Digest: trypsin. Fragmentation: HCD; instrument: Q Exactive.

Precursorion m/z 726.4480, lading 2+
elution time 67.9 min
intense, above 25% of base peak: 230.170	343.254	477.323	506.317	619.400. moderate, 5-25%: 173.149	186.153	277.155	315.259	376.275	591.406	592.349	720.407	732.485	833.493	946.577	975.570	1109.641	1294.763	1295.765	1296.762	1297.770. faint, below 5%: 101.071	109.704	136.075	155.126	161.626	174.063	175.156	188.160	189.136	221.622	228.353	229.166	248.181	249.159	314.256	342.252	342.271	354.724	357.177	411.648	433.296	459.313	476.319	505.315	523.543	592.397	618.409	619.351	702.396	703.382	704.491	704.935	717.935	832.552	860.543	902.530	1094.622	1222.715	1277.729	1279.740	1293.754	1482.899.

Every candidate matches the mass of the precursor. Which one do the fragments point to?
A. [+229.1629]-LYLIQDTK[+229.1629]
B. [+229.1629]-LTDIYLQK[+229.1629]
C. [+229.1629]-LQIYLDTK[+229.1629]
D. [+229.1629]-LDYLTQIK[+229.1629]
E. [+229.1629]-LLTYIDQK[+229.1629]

A, that is, [+229.1629]-LYLIQDTK[+229.1629]. A count of matched b and y ions gives 13 for A, 3 for B, 7 for C, 3 for D and 4 for E.

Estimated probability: 0.99
Marked peaks: 101.07 is Q immonium | 136.08 is Y immonium | 230.17 is cleaved tag | 249.16 is internal YL-CO | 277.16 is internal YL | 315.26 is a1 | 343.25 is b1 | 357.18 is internal IQD | 376.28 is y1 | 459.31 is y2-H2O | 477.32 is y2 | 506.32 is b2 | 591.41 is a3 | 592.35 is y3 | 619.40 is b3 | 702.40 is y4-H2O | 703.38 is y4-NH3 | 704.49 is a4 | 717.94 is prec-NH3++ | 720.41 is y4 | 732.49 is b4 | 832.55 is a5 | 833.49 is y5 | 860.54 is b5 | 946.58 is y6 | 975.57 is b6 | 1109.64 is y7